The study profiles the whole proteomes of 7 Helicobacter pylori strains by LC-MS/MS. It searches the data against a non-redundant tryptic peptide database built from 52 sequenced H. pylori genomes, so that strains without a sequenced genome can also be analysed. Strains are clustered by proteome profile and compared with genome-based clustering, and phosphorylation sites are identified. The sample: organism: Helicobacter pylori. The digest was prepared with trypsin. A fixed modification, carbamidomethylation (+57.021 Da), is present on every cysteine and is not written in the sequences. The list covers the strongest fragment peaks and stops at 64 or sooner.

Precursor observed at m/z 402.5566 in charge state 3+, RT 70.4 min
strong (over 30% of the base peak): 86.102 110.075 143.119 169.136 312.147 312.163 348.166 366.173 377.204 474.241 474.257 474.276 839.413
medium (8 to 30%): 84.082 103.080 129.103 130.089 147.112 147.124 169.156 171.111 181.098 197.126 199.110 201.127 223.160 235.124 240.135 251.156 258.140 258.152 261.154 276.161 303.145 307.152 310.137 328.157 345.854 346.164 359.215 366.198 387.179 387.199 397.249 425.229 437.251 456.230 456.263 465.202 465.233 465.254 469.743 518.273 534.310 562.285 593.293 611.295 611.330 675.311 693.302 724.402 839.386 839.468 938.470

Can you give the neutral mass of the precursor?
In daltons, 1204.648, from (m/z − 1.00728) × 3.

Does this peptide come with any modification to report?
Nope.

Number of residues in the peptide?
Length: 11 residues.

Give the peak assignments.
143.12 is a2 | 474.26 is y4 | 839.41 is y7 | 377.20 is y3 | 366.17 is int. DIH | 276.16 is y2 | 258.14 is y2-H2O | 129.10 is y1-H2O | 724.40 is y6 | 130.09 is y1-NH3 | 171.11 is b2 | 938.47 is y8 | 147.11 is y1 | 593.29 is y5-H2O | 469.74 is y8++ | 345.85 is y9+++ | 518.27 is y9++

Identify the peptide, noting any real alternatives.
GIPVDIHPTEK, probability 99%